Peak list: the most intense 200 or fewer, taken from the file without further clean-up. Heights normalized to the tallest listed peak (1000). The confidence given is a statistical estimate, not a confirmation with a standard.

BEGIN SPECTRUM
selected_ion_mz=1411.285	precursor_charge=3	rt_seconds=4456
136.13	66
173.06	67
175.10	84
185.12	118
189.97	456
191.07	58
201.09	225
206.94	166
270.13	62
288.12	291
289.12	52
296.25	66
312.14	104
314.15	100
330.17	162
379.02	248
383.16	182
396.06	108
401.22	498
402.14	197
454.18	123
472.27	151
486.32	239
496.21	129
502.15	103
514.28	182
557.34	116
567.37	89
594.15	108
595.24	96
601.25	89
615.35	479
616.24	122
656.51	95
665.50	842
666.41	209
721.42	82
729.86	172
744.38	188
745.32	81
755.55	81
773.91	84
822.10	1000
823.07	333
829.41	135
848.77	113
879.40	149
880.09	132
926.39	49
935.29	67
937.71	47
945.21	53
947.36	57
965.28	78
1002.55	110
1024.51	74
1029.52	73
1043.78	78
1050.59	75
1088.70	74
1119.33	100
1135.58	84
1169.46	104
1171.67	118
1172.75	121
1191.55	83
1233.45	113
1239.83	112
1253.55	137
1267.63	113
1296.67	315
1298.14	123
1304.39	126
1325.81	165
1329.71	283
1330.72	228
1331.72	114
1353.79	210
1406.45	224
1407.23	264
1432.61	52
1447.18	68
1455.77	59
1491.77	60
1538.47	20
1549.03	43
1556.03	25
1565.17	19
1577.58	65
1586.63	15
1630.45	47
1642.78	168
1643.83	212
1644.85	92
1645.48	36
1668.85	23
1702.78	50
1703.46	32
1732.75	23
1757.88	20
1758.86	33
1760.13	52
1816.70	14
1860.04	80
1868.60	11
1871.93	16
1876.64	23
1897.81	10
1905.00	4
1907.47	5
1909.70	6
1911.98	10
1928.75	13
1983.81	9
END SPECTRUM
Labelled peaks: y(1) 175.10 | y(5) 615.35 | y(6) 744.38 | y(8) 1002.55 | y(11) 1329.71 | y(11)++ 665.50 | y(12)++ 729.86 | y(14) 1642.78 | y(14)++ 822.10 | y(15) 1757.88 | y(15)++ 879.40 | y(21)++ 1253.55 | y(22)++ 1304.39 | y(24)++ 1406.45 | y(24)+++ 937.71 | y(25)++ 1455.77 | y(33)+++ 1239.83 | b(2) 201.09 | b(3) 330.17 | b(4) 401.22 | b(5) 514.28 | b(8) 829.41 | b(3)-H2O 312.14 | b(4)-H2O 383.16 | b(5)-H2O 496.21 | b(6)-H2O 567.37 | b(12)-NH3 1233.45 | a(2) 173.06 | a(5) 486.32 | a(6) 557.34 | immonium Y 136.13 | y(5) M+1 616.24 | y(6) M+1 745.32 | y(11) M+1 1330.72 | y(14) M+1 1643.83
Suggested sequence: LSEALAEDGSYNAVGFTYGSDYYDPSEPTEEEEPSKQR with an M+1 precursor
Estimated confidence: 0.55
Could also be: LSEALAEDGSYN(+0.98)AVGFTYGSDYYDPSEPTEEEEPSKQR, 0.15
Neutral mass: 4230.833 Da (M+1 peak)

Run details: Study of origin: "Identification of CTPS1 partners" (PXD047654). The sample analysed here came from Homo sapiens. Sample conditions: strain: HEK293T; material: cells; extract: GFP-Trap immunoprecipitate, on-bead tryptic digest. The protein sample was treated with trypsin for digestion. The spectra come from Orbitrap Fusion, and fragmentation was by HCD. MS2 resolution: low (0.5 m/z tolerance).